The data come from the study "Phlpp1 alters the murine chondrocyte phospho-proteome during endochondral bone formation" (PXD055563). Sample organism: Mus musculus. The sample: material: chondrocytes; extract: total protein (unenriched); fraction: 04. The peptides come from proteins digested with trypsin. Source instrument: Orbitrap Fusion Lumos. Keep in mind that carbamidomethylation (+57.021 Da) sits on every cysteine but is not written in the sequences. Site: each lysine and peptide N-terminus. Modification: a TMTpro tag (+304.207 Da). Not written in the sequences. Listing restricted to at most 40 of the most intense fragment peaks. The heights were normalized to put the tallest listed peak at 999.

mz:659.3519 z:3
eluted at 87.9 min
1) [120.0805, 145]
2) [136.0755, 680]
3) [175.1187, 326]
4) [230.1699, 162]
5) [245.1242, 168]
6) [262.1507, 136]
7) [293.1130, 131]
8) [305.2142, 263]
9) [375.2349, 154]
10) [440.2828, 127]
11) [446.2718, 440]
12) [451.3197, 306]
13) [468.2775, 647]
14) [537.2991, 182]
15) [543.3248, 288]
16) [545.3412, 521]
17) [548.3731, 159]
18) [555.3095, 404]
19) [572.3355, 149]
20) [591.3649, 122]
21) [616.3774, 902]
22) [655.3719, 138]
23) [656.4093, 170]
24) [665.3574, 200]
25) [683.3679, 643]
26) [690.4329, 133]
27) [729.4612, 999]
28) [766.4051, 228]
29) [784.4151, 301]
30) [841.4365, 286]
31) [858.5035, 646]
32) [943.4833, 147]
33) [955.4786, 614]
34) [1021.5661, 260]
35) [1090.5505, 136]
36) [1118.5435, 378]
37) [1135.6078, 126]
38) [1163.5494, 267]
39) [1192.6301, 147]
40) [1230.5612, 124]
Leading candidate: YSQTGNYELAVALSR, 0.99
PTMs: only the fixed ones
Chemical formula: C81[13C]7H139N21[15N]2O28
Mass error: +0.2 ppm
Intensity explained: 83%
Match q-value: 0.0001
Protein: Dolichyl-diphosphooligosaccharide--protein glycosyltransferase 48 kDa subunit (Ddost, O54734)
Protein positions: 268-282
Species: Mus musculus
Order taken from the database: none
Annotation:
- y7, 729.4612
- y6, 616.3774
- Y immonium, 136.0755
- b1, 468.2775
- y8, 858.5035
- b3, 683.3679
- b6, 955.4786
- y5, 545.3412
- y4, 446.2718
- b2, 555.3095
- b7, 1118.5435
- y1, 175.1187
- b4, 784.4151
- b5, 841.4365
- cleaved tag, 305.2142
- y9, 1021.5661
- b4-H2O, 766.4051
- b3-H2O, 665.3574
- b2-H2O, 537.2991
- y2-NH3, 245.1242
- y3, 375.2349
- y11, 1192.6301
- a3, 655.3719
- a7, 1090.5505
- y2, 262.1507
- internal YE, 293.1130
- a1, 440.2828
- y10, 1135.6078
- b8-NH3, 1230.5612